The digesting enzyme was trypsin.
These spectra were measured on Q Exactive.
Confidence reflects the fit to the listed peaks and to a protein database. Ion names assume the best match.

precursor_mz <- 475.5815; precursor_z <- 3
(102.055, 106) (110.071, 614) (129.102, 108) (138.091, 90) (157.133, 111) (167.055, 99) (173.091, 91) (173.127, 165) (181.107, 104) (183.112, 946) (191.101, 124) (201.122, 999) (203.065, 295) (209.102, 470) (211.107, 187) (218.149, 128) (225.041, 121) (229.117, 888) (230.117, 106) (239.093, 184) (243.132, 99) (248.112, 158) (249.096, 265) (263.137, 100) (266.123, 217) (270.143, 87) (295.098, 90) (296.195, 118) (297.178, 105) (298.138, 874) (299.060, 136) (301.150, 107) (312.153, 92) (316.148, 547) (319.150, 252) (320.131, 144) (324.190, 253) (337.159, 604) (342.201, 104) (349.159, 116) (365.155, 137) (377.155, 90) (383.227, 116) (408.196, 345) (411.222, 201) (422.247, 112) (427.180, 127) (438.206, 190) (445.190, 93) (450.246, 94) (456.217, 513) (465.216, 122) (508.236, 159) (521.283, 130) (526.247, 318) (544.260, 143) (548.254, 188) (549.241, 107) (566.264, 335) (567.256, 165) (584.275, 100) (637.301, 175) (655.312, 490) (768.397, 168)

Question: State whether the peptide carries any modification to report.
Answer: No, there is none to report.

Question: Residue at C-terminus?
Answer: Alanine, written A.

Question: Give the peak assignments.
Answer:
  191.101 y2 +TA
  456.217 y5 +HAG
  584.275 y6 +Q
  655.312 y7 +A
  768.397 y8 +L
  229.117 b2 +EV
  342.201 b3 +I
  544.260 b5 +DS
  173.091 y2-H2O
  301.150 y4-H2O
  438.206 y5-H2O
  566.264 y6-H2O
  637.301 y7-H2O
  319.150 y7-H2O 2+
  211.107 b2-H2O
  324.190 b3-H2O
  526.247 b5-H2O
  102.055 a1
  201.122 a2
  181.107 internal HA-CO
  203.065 internal DS
  209.102 internal HA
  266.123 internal QH
  298.138 internal IDS-H2O
  316.148 internal IDS
  337.159 internal AQH
  408.196 internal AQHA
  450.246 internal LAQH
  110.071 immonium H

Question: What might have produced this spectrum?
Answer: EVIDSLLAQHAGTA
Match confidence: high

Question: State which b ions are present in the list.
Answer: b2, b3 and b5.

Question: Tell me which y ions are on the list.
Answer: y2, y5, y6, y7 and y8.

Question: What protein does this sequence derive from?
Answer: Thioredoxin (trxA, A0A0K2GBA9), residues 119 to 132.